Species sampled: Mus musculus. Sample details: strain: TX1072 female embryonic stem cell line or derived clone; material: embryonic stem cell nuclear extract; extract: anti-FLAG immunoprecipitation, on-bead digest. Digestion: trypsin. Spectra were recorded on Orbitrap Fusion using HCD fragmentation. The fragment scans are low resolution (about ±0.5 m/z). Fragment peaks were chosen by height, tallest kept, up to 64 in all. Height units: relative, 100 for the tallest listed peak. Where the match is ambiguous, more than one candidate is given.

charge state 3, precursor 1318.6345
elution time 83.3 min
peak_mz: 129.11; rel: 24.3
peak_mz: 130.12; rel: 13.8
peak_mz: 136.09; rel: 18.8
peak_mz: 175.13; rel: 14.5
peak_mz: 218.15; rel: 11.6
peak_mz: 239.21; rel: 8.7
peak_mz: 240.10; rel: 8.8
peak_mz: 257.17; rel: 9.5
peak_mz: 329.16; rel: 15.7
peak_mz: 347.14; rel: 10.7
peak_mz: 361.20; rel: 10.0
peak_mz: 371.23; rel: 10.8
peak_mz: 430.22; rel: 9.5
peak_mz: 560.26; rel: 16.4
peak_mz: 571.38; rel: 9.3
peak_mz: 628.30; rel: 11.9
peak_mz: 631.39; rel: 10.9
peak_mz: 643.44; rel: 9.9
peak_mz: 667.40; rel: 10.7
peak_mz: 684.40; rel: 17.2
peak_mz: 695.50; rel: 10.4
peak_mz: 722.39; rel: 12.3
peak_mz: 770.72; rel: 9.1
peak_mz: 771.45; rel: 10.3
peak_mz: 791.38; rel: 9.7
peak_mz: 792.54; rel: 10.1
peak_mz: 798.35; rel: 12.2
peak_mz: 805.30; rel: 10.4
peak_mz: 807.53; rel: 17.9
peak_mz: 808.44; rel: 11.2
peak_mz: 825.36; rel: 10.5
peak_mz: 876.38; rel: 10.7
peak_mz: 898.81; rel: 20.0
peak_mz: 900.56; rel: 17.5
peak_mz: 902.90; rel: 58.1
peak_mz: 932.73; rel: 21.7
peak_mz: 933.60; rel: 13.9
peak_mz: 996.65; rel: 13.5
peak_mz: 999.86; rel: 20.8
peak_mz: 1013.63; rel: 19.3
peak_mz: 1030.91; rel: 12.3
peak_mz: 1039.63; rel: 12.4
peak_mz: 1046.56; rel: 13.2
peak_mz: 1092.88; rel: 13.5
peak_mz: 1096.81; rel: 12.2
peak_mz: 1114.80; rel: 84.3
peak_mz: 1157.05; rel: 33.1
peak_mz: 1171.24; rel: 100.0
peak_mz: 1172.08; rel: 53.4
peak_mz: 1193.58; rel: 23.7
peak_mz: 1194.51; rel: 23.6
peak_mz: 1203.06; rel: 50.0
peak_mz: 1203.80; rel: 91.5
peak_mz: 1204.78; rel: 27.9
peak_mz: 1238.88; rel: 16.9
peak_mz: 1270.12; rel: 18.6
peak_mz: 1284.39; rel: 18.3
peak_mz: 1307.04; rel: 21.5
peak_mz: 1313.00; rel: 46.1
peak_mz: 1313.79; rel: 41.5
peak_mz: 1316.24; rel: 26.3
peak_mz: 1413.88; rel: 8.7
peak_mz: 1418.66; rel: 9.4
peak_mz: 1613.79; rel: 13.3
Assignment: KQNSLLSEGQDYELEEVQHIPQSYFSNMVNVEAK [0.90]
Modifications: none
Calculated mass: 3952.8789 Da
Explained intensity: 41%
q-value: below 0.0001
Residues the ladder does not order: K1-Q2, S4-L5, Q10-V17, Q18-H19, P21-V29, N30-V31, A33-K34
Peak labels:
peak_mz: 129.11; rel: 24.3; id: y1-H2O or b2++
peak_mz: 130.12; rel: 13.8; id: unknown
peak_mz: 136.09; rel: 18.8; id: imm(Y)
peak_mz: 175.13; rel: 14.5; id: unknown
peak_mz: 218.15; rel: 11.6; id: y2
peak_mz: 239.21; rel: 8.7; id: b2-H2O
peak_mz: 240.10; rel: 8.8; id: b2-NH3
peak_mz: 257.17; rel: 9.5; id: b2
peak_mz: 329.16; rel: 15.7; id: y3-H2O
peak_mz: 347.14; rel: 10.7; id: y3
peak_mz: 361.20; rel: 10.0; id: unknown
peak_mz: 371.23; rel: 10.8; id: b3
peak_mz: 430.22; rel: 9.5; id: a4
peak_mz: 560.26; rel: 16.4; id: y5
peak_mz: 571.38; rel: 9.3; id: b5
peak_mz: 628.30; rel: 11.9; id: unknown
peak_mz: 631.39; rel: 10.9; id: unknown
peak_mz: 643.44; rel: 9.9; id: unknown
peak_mz: 667.40; rel: 10.7; id: b6-NH3
peak_mz: 684.40; rel: 17.2; id: b6
peak_mz: 695.50; rel: 10.4; id: unknown
peak_mz: 722.39; rel: 12.3; id: unknown
peak_mz: 770.72; rel: 9.1; id: unknown
peak_mz: 771.45; rel: 10.3; id: b7
peak_mz: 791.38; rel: 9.7; id: unknown
peak_mz: 792.54; rel: 10.1; id: unknown
peak_mz: 798.35; rel: 12.2; id: unknown
peak_mz: 805.30; rel: 10.4; id: unknown
peak_mz: 807.53; rel: 17.9; id: y14++ or b21-H2O+++
peak_mz: 808.44; rel: 11.2; id: unknown
peak_mz: 825.36; rel: 10.5; id: unknown
peak_mz: 876.38; rel: 10.7; id: unknown
peak_mz: 898.81; rel: 20.0; id: unknown
peak_mz: 900.56; rel: 17.5; id: b8
peak_mz: 902.90; rel: 58.1; id: unknown
peak_mz: 932.73; rel: 21.7; id: b16++ or y16++
peak_mz: 933.60; rel: 13.9; id: unknown
peak_mz: 996.65; rel: 13.5; id: y17++
peak_mz: 999.86; rel: 20.8; id: y25+++
peak_mz: 1013.63; rel: 19.3; id: unknown
peak_mz: 1030.91; rel: 12.3; id: unknown
peak_mz: 1039.63; rel: 12.4; id: unknown
peak_mz: 1046.56; rel: 13.2; id: unknown
peak_mz: 1092.88; rel: 13.5; id: unknown
peak_mz: 1096.81; rel: 12.2; id: unknown
peak_mz: 1114.80; rel: 84.3; id: b19++
peak_mz: 1157.05; rel: 33.1; id: unknown
peak_mz: 1171.24; rel: 100.0; id: b20++
peak_mz: 1172.08; rel: 53.4; id: unknown
peak_mz: 1193.58; rel: 23.7; id: unknown
peak_mz: 1194.51; rel: 23.6; id: unknown
peak_mz: 1203.06; rel: 50.0; id: unknown
peak_mz: 1203.80; rel: 91.5; id: unknown
peak_mz: 1204.78; rel: 27.9; id: unknown
peak_mz: 1238.88; rel: 16.9; id: unknown
peak_mz: 1270.12; rel: 18.6; id: b33+++ or y33-H2O+++
peak_mz: 1284.39; rel: 18.3; id: unknown
peak_mz: 1307.04; rel: 21.5; id: unknown
peak_mz: 1313.00; rel: 46.1; id: p-H2O+++
peak_mz: 1313.79; rel: 41.5; id: unknown
peak_mz: 1316.24; rel: 26.3; id: unknown
peak_mz: 1413.88; rel: 8.7; id: unknown
peak_mz: 1418.66; rel: 9.4; id: unknown
peak_mz: 1613.79; rel: 13.3; id: y14